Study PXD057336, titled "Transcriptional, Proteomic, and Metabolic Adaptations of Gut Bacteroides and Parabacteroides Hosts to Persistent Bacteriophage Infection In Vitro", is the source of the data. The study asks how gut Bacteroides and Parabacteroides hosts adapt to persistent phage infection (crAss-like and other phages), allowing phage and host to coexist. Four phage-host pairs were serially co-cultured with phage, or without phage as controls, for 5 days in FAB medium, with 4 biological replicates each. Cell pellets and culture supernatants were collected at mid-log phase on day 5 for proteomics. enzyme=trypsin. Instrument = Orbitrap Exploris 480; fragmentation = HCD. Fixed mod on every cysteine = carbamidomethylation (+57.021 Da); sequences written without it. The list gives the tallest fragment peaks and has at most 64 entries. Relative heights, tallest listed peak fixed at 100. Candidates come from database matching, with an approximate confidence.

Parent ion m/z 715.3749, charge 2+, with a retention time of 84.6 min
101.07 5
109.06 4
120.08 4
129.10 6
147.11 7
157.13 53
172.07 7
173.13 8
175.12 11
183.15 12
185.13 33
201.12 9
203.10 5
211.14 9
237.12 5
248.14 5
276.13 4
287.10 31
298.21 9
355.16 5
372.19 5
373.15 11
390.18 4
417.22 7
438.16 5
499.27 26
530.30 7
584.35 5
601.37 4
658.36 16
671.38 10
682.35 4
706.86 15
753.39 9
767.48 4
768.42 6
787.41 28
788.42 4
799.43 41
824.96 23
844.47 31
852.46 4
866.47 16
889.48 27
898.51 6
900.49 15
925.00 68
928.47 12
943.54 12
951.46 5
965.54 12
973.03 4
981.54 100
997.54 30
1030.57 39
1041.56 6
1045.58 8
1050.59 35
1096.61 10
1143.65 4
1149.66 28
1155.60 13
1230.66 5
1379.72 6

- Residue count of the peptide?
  13 residues long.

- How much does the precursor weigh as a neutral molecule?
  1428.735 Da; that is (m/z − 1.00728) times 2.

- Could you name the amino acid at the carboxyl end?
  Lysine, i.e. K.

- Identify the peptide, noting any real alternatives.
  GNDISVGWNNLIK
Estimated probability: 0.99

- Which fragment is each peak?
  129.10: y1-H2O+ | 147.11: y1+ | 172.07: b2+ | 287.10: b3+ | 601.37: y5+ | 706.86: parent-NH3++ | 844.47: y7+ | 943.54: y8+ | 1030.57: y9+ | 1143.65: y10+
Likely co-fragmented peptide: AILAEIRPADVPLEQLNQR (3+, m/z 716.07): 175.12: y1+ | 185.13: b2+ | 298.21: b3+ | 417.22: y3+ | 530.30: y4+ | 658.36: y5+ | 767.48: b7+ | 787.41: y6+ | 900.49: y7+ | 997.54: y8+ | 1050.59: b10+ | 1096.61: y9+ | 1149.66: b11+ | 1379.72: y12+